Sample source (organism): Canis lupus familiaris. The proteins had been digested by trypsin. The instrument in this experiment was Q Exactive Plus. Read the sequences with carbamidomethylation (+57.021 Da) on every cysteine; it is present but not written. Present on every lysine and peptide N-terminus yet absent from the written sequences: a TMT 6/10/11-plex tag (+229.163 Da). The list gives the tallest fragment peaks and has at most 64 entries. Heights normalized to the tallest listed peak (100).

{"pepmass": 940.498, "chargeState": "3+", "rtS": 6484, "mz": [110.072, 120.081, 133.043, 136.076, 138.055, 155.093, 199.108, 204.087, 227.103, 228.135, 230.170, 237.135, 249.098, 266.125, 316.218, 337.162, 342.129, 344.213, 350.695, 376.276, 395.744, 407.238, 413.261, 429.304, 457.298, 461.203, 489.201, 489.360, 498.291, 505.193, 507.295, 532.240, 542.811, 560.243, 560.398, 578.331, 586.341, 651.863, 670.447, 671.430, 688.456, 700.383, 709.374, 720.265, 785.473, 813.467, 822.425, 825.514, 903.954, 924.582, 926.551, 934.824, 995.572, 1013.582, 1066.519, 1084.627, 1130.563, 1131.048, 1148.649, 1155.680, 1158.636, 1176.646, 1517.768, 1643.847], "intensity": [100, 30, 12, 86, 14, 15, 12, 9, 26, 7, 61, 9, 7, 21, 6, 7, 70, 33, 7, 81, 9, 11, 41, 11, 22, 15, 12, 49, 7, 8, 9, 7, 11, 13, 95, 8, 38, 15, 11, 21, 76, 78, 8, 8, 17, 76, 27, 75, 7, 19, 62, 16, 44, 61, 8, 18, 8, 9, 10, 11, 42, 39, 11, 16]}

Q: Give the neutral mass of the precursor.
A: 2818.472 Da, found by subtracting 1.00728 from the m/z and multiplying the difference by 3.

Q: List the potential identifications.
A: NLENLLSYPEDFACVHQALK
Probability correct: 0.99
Other possibilities: -

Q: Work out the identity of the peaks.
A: {"imm. H": 110.072, "imm. F": 120.081, "imm. C(cam)": 133.043, "imm. Y": 136.076, "PE-CO internal": 199.108, "PE internal": 227.103, "NL internal": 228.135, "cleaved tag": 230.170, "VH internal": 237.135, "HQ internal": 266.125, "a1": 316.218, "HQA internal": 337.162, "PED internal": 342.129, "b1": 344.213, "y1": 376.276, "y5^2": 413.261, "a2": 429.304, "b2": 457.298, "PEDF internal": 489.201, "y2": 489.360, "YPED internal": 505.193, "y7^2": 542.811, "y3": 560.398, "y8^2": 578.331, "b3": 586.341, "y9^2": 651.863, "y4-H2O": 670.447, "y4-NH3": 671.430, "y4": 688.456, "b4": 700.383, "y10^2": 709.374, "PEDFAC internal": 720.265, "a5": 785.473, "b5": 813.467, "y12^2": 822.425, "y5": 825.514, "y13^2": 903.954, "y6": 924.582, "b6": 926.551, "prec-NH3^3": 934.824, "b7-H2O": 995.572, "b7": 1013.582, "b16^2": 1066.519, "a8": 1148.649, "b8-H2O": 1158.636, "b8": 1176.646, "b11": 1517.768, "y12": 1643.847}

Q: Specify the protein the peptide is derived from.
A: Serpin family G member 1 (SERPING1, A0A8P0NZC4), residues 320 to 339.

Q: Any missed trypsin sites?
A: Count: 0.

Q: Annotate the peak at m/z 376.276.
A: That peak, m/z 376.276, is y1: the last residue (K), charge 1+.

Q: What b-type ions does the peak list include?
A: b1, b2, b3, b4, b5, b6, b7, b8, b11 and b16.